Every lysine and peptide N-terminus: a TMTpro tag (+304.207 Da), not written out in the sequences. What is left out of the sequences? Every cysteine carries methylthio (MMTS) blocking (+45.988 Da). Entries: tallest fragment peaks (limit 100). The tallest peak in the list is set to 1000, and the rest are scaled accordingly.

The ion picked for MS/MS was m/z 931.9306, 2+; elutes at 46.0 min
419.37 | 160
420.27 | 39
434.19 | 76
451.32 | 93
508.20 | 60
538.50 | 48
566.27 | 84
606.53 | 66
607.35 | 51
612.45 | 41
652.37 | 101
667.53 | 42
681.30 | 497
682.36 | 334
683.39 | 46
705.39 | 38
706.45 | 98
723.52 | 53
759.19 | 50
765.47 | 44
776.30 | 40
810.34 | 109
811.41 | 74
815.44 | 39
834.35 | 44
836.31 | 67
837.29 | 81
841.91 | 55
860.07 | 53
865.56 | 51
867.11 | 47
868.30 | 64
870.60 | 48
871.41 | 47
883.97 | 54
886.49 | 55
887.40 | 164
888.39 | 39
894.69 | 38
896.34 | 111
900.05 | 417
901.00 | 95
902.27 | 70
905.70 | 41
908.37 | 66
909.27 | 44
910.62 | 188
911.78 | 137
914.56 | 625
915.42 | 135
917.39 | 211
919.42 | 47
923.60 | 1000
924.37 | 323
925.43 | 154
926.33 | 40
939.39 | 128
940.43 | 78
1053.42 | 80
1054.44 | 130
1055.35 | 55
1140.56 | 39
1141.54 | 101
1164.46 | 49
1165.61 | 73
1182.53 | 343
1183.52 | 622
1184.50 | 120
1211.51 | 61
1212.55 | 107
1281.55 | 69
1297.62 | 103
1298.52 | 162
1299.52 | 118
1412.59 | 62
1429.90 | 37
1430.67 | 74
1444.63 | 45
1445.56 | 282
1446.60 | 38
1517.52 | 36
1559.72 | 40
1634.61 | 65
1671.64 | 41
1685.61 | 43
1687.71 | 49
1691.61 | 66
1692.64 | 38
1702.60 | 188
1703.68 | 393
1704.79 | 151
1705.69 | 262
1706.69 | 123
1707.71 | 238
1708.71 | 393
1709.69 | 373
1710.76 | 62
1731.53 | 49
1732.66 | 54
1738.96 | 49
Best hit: NFDEESNASMSTAR (confidence 0.99)
Monoisotopic mass: 1861.8437 Da | Share of listed intensity explained: 29% | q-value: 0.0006 | Taxon: Homo sapiens
Interpreted peaks: 434.19 y4 | 652.37 y6 +SM | 837.29 y8 +NA | 924.37 y9 +S | 1053.42 y10 +E | 1182.53 y11 +E | 1297.62 y12 +D | 1444.63 y13 +F | 566.27 b2 +NF | 681.30 b3 +D | 810.34 b4 +E | 939.39 b5 +E | 1140.56 b7 +SN | 1211.51 b8 +A | 1298.52 b9 +S | 705.39 y7-H2O | 1164.46 y11-H2O | 1281.55 b9-NH3 | 1412.59 b10-NH3 | 1671.64 b13-NH3 | 1183.52 a8 | 419.37 y8 2+ or b1 | 811.41 b4 13C | 925.43 y9 13C | 940.43 b5 13C | 1299.52 b9 13C

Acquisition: Organism of origin: Homo sapiens. Sample conditions: strain: neuroblastoma cell line expressing inducible ALK-BirA*; material: cells; extract: streptavidin pull-down of biotinylated proteins. Cleaved with trypsin. Which instrument and fragmentation? Orbitrap Fusion Lumos and CID. MS2 resolution: low (0.5 m/z tolerance).